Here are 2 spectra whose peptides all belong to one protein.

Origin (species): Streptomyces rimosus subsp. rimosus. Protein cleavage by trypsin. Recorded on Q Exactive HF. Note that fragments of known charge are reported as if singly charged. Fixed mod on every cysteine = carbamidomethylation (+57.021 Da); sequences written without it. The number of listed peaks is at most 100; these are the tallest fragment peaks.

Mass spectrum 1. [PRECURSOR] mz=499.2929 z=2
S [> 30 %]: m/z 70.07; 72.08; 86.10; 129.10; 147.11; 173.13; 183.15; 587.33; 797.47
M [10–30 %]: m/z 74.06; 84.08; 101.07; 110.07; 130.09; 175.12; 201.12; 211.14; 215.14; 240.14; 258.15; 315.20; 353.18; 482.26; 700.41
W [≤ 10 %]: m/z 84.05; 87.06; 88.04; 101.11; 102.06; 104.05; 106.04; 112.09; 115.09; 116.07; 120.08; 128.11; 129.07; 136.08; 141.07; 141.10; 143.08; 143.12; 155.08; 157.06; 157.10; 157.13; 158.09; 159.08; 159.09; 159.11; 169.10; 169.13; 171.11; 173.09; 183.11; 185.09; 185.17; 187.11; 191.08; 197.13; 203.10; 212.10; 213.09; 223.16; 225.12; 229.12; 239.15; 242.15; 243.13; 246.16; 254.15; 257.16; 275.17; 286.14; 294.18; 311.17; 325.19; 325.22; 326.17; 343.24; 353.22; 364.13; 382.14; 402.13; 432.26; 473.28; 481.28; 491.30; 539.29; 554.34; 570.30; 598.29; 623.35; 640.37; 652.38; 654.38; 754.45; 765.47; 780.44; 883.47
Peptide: SIPINAQVR
Reliability: confident
Marked peaks: 175.12 y1, 473.28 y4, 587.33 y5, 700.41 y6, 797.47 y7, 201.12 b2, 158.09 y1-NH3, 257.16 y2-NH3, 570.30 y5-NH3, 780.44 y7-NH3, 183.11 b2-H2O, 173.13 a2, 183.15 int IP-CO, 211.14 int IP, 325.19 int PIN, 70.07 Imm-P, 72.08 Imm-V, 84.05 Imm-Q-NH3, 86.10 Imm-L/I, 87.06 Imm-N, 101.07 Imm-Q, 112.09 Imm-R-NH3

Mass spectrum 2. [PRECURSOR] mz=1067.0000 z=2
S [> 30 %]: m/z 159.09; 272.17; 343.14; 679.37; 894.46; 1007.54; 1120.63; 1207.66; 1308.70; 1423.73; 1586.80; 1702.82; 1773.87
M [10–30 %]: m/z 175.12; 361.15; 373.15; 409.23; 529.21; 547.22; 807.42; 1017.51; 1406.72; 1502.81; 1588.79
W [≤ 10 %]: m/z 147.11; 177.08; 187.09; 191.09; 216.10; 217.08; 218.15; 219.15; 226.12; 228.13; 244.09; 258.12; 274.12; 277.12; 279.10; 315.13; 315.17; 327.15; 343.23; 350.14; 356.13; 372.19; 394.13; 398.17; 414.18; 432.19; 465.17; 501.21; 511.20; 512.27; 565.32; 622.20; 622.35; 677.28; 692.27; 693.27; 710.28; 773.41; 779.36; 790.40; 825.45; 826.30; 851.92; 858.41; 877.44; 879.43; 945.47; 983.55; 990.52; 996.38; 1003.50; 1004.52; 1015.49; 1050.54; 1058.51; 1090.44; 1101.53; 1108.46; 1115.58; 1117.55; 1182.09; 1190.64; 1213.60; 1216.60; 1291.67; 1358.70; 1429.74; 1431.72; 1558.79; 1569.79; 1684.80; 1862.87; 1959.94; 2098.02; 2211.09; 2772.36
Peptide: SSWADYDTSLLSQGGGVHPR
Reliability: confident
Marked peaks: 175.12 y1, 272.17 y2, 409.23 y3, 565.32 y5, 622.35 y6, 679.37 y7, 807.42 y8, 894.46 y9, 1007.54 y10, 1120.63 y11, 1207.66 y12, 1308.70 y13, 1423.73 y14, 1586.80 y15, 361.15 b3, 432.19 b4, 547.22 b5, 710.28 b6, 790.40 y8-NH3, 877.44 y9-NH3, 990.52 y10-NH3, 1190.64 y12-NH3, 1291.67 y13-NH3, 1406.72 y14-NH3, 1684.80 y16-NH3, 343.14 b3-H2O, 414.18 b4-H2O, 529.21 b5-H2O, 692.27 b6-H2O, 1108.46 b10-H2O, 216.10 int SQ, 217.08 int DT, 258.12 int WA, 274.12 int SW, 279.10 int DY, 350.14 int ADY, 373.15 int WAD, 394.13 int DYD, 159.09 Imm-W

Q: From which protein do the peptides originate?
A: NAD-specific glutamate dehydrogenase (gdhB2, A0ABY3Z564).